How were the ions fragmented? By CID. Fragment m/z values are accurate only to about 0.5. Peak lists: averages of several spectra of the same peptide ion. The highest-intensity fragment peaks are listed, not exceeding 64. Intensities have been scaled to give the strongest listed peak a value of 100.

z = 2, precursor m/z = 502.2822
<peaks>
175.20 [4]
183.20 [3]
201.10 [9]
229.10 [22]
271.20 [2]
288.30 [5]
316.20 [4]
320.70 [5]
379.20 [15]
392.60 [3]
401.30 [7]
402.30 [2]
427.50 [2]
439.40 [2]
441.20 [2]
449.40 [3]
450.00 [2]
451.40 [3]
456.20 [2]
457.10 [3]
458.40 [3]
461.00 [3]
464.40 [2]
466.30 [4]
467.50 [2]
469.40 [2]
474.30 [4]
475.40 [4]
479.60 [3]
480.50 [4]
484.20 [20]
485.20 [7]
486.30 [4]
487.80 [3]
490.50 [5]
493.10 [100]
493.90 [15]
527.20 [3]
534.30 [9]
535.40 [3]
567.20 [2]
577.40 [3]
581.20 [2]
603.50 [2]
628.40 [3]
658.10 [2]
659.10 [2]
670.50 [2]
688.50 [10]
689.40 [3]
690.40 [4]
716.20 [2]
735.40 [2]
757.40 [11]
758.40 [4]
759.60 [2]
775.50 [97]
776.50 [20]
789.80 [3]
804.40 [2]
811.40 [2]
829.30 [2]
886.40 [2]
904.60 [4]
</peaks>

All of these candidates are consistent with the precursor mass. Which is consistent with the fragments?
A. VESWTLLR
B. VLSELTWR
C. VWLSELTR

Answer: A
b and y ions with a match: 11 for A, 4 for B and 4 for C.

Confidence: very strong, 99%
Peak annotations: y(1) = 175.20, a(2) = 201.10, b(2) = 229.10, y(2)-17 = 271.20, b(3) = 316.20, y(6)-18^2 = 379.20, y(3) = 401.30, y(3) iso1 = 402.30, a(4) = 474.30, b(4)-18 = 484.20, b(4)-18 iso1 = 485.20, parent-18^2 = 493.10, y(5)-18 = 670.50, y(5) = 688.50, y(5) iso1 = 689.40, y(6)-18 = 757.40, y(6) = 775.50, y(6) iso1 = 776.50, b(7)-18 = 811.40, y(7) = 904.60